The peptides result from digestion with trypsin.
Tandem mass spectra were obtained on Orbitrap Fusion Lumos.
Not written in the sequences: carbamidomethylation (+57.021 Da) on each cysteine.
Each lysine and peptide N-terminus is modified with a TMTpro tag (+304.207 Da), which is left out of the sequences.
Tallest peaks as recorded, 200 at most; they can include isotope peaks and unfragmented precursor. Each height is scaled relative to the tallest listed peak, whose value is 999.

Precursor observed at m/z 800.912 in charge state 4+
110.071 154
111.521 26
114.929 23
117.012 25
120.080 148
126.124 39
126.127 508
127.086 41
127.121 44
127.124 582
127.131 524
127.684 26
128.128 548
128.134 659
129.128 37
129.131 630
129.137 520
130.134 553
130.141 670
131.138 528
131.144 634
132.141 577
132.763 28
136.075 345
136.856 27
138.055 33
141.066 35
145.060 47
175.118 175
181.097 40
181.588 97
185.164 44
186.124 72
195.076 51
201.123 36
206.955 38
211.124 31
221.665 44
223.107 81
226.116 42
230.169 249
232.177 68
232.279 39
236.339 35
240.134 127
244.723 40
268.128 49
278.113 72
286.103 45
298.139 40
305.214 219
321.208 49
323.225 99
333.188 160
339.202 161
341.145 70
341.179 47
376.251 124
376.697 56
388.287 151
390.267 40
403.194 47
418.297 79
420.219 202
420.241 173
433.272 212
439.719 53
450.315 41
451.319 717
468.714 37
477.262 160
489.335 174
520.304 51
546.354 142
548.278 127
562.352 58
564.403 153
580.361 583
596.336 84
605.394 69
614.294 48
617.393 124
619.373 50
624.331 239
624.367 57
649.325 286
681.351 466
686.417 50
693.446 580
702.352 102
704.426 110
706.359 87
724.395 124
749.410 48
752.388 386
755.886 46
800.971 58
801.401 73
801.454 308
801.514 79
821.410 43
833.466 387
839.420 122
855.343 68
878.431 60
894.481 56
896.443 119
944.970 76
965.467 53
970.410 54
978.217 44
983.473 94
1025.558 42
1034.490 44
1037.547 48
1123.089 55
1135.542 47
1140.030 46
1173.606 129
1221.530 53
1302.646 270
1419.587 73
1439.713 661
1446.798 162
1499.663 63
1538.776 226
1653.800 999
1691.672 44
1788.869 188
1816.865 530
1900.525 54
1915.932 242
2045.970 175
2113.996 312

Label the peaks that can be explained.
451.319 y1, 580.361 y2, 693.446 y3, 433.272 b1, 546.354 b2, 617.393 b3, 704.426 b4, 833.466 b5, 1173.606 b8, 1302.646 b9, 1439.713 b10, 1538.776 b11, 1653.800 b12, 1816.865 b13, 1915.932 b14, 562.352 y2-H2O, 686.417 b4-H2O, 2113.996 b16-H2O, 1788.869 a13, 226.116 internal PQ, 278.113 internal YN, 341.145 internal PQD, 110.071 imm. H, 136.075 imm. Y, 305.214 tag ion, 126.124 reporter ion, 126.127 reporter ion, 127.121 reporter ion, 127.124 reporter ion, 127.131 reporter ion, 128.128 reporter ion, 128.134 reporter ion, 129.128 reporter ion, 129.131 reporter ion, 129.137 reporter ion, 130.134 reporter ion, 130.141 reporter ion, 131.138 reporter ion, 131.144 reporter ion, 132.141 reporter ion

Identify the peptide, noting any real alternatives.
- QIASEPQDEHVDYVESYNVIEK, probability 99%

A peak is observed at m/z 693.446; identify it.
Peak m/z 693.446 -> y3: the last 3 residues (IEK), charge 1+.

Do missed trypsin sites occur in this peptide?
No site was missed.

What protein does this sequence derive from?
Matrilin-1 (Matn1, P51942), residues 194 to 215.